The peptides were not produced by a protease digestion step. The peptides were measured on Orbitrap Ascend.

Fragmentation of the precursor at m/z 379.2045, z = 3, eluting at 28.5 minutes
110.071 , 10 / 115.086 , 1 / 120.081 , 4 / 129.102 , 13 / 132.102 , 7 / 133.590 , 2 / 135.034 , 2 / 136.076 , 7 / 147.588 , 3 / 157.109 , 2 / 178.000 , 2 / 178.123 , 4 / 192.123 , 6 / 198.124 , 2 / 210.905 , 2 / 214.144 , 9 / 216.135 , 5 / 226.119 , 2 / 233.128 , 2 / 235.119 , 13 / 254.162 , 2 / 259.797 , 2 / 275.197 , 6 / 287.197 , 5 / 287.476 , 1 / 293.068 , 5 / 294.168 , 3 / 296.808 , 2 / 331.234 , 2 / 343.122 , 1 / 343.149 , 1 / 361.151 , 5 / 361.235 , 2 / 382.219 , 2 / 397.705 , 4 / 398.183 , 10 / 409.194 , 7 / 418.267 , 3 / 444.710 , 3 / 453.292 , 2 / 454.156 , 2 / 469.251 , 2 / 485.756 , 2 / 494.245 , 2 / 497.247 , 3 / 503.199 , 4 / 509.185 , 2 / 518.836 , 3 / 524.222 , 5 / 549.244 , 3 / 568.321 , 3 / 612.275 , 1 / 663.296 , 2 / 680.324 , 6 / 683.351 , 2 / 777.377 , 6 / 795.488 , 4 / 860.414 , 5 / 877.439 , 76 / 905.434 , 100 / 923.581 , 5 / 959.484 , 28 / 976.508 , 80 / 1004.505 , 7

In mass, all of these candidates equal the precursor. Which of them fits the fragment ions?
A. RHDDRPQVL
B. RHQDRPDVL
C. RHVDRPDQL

Choice A (RHDDRPQVL). The number of matched b and y ions is 9 for A, 5 for B and 4 for C.

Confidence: high, 99%
Identified fragments:
| m/z | ion |
|---|---|
| 110.071 | immonium H |
| 132.102 | y1 |
| 147.588 | b2++ |
| 294.168 | b2 |
| 382.219 | int(RPQ) |
| 409.194 | b3 |
| 444.710 | b7-NH3++ |
| 494.245 | b8-NH3++ |
| 497.247 | int(DRPQ) |
| 524.222 | b4 |
| 663.296 | b5-NH3 |
| 680.324 | b5 |
| 777.377 | b6 |
| 877.439 | a7 |
| 905.434 | b7 |
| 976.508 | a8 |
| 1004.505 | b8 |